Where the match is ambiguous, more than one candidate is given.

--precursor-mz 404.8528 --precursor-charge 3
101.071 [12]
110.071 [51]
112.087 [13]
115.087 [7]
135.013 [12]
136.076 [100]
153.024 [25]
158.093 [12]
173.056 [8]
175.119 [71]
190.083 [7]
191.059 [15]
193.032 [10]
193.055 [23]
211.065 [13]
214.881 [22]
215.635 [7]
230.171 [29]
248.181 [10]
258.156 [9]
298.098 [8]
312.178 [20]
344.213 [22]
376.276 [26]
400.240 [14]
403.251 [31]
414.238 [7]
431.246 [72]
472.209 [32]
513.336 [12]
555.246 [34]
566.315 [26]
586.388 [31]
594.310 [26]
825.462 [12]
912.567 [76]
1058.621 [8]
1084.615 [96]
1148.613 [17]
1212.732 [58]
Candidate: [TMT6plex]-GGSYM[Oxidation]C[Carbamidomethyl]HR [0.99]
Modified residues: a TMT 6/10/11-plex tag on the N-terminus, oxidation on M5 and carbamidomethylation on C6
Molecular formula: C46[13C]4H78N15[15N]O15S2
Error: -1.1 ppm
Explained intensity: 51%
Bonds covered: 6 of 7
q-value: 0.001
Neutral mass: 1211.537 Da
Stretches of unproven order: G1-G2
Interpreted peaks: 136.076 -> imm. Y; 431.246 -> b3; 175.119 -> y1; 110.071 -> imm. H; 555.246 -> y4-CH4SO; 472.209 -> y3; 403.251 -> a3; 230.171 -> intact tag; 566.315 -> a4; 594.310 -> b4; 344.213 -> b2; 312.178 -> y2; 112.087 -> imm. R-NH3; 158.093 -> y1-NH3; 298.098 -> internal-C[Carbamidomethyl]H

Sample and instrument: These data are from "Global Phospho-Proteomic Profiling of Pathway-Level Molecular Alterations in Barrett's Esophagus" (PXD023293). The analysed material came from Homo sapiens. Conditions of this sample: material: esophageal biopsy; multiplexed: Barrett's esophagus, paired adjacent normal and non-Barrett's control biopsies. Protease for the digest: trypsin. Analysis was carried out on Q Exactive HF-X. Note that fragments of known charge are reported as if singly charged.